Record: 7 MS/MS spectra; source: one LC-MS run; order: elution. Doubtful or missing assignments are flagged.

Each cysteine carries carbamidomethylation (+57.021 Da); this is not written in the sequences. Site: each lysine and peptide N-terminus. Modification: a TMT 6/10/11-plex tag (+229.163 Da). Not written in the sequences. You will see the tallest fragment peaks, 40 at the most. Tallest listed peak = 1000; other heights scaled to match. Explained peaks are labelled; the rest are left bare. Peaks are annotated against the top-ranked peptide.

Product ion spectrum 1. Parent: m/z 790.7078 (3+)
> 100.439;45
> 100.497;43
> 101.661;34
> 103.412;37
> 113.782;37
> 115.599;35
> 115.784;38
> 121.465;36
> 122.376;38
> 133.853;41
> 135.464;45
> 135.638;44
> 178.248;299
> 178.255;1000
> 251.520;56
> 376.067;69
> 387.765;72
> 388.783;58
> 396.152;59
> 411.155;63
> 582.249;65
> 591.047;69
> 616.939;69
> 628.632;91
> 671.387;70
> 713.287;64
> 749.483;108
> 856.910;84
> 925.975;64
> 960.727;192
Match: no peptide assigned

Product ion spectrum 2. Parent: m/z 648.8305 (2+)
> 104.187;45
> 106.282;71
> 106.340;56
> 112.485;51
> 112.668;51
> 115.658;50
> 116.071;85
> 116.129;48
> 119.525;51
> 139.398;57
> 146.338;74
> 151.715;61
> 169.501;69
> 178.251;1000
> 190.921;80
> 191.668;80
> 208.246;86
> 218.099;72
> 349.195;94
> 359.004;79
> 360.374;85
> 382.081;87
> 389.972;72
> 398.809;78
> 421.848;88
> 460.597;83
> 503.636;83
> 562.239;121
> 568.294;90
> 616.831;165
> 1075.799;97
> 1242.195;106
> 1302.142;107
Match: no confident match

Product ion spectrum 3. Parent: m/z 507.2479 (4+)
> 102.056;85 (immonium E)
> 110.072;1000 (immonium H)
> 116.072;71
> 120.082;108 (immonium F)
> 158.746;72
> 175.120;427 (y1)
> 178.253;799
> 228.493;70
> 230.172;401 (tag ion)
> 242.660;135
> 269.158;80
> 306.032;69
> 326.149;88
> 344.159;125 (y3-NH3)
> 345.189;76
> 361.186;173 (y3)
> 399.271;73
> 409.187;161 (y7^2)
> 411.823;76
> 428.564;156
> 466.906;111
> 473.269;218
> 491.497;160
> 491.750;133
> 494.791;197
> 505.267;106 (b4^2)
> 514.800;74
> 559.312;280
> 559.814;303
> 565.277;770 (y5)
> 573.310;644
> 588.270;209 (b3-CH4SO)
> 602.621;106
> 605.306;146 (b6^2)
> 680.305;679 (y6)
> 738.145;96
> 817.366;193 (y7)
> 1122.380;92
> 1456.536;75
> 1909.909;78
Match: M(ox)CDKAEHDGFGER 0.95
Cleavages seen: 6 of 12 | Source protein: Leucine--tRNA ligase (leuS, B8FUR3)

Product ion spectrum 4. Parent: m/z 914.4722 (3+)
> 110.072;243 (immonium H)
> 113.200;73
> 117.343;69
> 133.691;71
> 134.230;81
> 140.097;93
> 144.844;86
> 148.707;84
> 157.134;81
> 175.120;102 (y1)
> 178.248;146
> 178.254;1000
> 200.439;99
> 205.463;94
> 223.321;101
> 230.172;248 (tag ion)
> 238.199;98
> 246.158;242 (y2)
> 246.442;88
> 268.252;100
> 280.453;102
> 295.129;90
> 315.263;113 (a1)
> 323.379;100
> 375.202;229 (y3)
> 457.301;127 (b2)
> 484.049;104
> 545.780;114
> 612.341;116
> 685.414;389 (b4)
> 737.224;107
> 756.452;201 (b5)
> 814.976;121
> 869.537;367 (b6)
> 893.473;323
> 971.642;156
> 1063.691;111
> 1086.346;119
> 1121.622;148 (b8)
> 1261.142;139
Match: LNLDAIHDTVHEM(ox)CKDEAR 0.90
Cleavages seen: 8 of 18 | Source protein: Rubrerythrin (Dhaf_4567, B8FWS0)

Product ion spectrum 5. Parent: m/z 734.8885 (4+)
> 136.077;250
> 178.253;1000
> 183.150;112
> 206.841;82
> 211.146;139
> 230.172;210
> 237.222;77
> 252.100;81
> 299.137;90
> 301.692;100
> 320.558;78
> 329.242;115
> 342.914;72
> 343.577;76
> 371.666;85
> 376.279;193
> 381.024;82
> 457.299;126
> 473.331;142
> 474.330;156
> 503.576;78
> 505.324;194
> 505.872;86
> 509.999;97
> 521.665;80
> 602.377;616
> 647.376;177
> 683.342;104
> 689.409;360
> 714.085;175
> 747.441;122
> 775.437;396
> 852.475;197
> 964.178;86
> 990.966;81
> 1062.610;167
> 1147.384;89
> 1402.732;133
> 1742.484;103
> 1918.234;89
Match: no confident match

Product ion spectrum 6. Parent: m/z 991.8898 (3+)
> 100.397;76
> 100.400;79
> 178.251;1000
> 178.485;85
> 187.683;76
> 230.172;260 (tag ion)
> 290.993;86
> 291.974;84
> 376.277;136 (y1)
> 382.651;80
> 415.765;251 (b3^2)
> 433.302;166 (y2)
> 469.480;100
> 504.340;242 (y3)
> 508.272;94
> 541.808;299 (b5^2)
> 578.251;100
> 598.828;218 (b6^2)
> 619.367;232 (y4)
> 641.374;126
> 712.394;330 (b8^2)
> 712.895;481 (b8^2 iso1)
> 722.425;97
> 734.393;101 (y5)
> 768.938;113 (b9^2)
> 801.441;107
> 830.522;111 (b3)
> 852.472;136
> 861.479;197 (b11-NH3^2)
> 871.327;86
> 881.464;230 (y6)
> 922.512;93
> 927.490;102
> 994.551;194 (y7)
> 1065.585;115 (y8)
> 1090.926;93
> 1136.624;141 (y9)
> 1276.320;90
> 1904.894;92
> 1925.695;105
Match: QKDHDNLNITTVAALFDDAGK 0.99
Cleavages seen: 14 of 20 | Source protein: Peptidoglycan-binding LysM (Dhaf_2242, B8FSR2)

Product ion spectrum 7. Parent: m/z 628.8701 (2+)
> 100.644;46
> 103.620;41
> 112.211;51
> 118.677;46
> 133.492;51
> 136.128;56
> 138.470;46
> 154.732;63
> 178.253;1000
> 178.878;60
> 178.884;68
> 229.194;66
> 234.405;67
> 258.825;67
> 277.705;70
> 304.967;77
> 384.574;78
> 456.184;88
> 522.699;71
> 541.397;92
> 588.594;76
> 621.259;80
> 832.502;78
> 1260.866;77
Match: no reliable match

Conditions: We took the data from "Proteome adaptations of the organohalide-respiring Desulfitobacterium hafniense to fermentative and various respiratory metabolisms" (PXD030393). Taxon: Desulfitobacterium hafniense DCB-2. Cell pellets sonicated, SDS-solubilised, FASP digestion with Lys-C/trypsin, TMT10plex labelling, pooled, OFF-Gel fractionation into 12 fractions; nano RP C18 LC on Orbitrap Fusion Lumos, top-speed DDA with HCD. Recorded for this sample: strain: DCB-2; material: cells; extract: OFF-Gel peptide fraction; fraction: 03. Protease: trypsin. Instrument = Orbitrap Fusion Lumos; fragmentation = HCD.